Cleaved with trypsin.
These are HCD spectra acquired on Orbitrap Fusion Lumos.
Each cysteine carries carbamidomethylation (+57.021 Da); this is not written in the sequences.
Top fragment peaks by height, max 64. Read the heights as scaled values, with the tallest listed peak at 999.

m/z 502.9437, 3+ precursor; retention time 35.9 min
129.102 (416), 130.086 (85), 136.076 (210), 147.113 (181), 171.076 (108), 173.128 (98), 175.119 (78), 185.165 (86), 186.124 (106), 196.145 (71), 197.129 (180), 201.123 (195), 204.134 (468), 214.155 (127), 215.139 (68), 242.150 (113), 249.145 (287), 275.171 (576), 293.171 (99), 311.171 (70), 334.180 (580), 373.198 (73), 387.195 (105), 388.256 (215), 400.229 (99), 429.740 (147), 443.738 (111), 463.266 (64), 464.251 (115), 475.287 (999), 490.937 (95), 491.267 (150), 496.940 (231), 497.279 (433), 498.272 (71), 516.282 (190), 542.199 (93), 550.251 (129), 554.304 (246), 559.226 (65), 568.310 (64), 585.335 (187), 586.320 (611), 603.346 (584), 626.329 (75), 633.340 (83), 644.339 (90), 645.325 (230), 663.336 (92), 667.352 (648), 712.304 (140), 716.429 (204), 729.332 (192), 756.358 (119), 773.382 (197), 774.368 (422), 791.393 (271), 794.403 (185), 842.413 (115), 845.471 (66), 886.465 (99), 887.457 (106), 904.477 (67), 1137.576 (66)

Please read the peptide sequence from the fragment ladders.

With m/z 502.9437 and charge 3+, the precursor has a neutral mass of 1505.809 Da.

The y series goes from the C-terminus, and its starting value is water plus a proton (19.018):
y1 147.113: +128.095 = K
y2 204.134: +57.021 = G
y3 275.171: +71.037 = A
y4 388.256: +113.085 = L/I
y5 475.287: +87.031 = S
y6 603.346: +128.059 = Q
y7 716.429: +113.083 = L/I
y8 845.471: +129.042 = E
y10 1137.576: +292.105 = a gap that fits E + Y (order open)
From the end of the y ladder to the whole peptide (MH+): 369.24 = residues not identified by this step

We read the b series from the N-terminus, starting from a proton (1.007):
b2 242.150: +241.143 = a gap that fits L/I + Q (order open)
b 791.393: +549.243 = residues not identified by this step
b 904.477: +113.084 = L/I

Joining the ladders at b 242.150 and y 1137.576: 128.10 = K

These singly charged ions give only part of the sequence: [241.143 Da]K[292.105 Da]ELQSLAGK. L is written for L/I.

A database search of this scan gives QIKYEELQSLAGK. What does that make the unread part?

- QI: calculated 241.143, observed 241.143
- YE: calculated 292.106, observed 292.105
Total: 1505.809 Da calculated, 1505.809 Da from the precursor.

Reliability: 0.99
Peak identities: 147.113 (y1); 204.134 (y2); 275.171 (y3); 388.256 (y4); 475.287 (y5); 603.346 (y6); 716.429 (y7); 845.471 (y8); 1137.576 (y10); 633.340 (y11++); 242.150 (b2); 791.393 (b6); 904.477 (b7); 129.102 (y1-H2O); 130.086 (y1-NH3); 186.124 (y2-H2O); 585.335 (y6-H2O); 586.320 (y6-NH3); 293.171 (y6-H2O++); 516.282 (b4-NH3); 644.339 (b5-H2O); 645.325 (b5-NH3); 773.382 (b6-H2O); 774.368 (b6-NH3); 387.195 (b6-H2O++); 886.465 (b7-H2O); 887.457 (b7-NH3); 443.738 (b7-H2O++); 214.155 (a2); 496.940 (precursor-H2O+++); 173.128 (internal-SL-CO); 201.123 (internal-SL); 550.251 (internal-KYEE); 136.076 (imm(Y))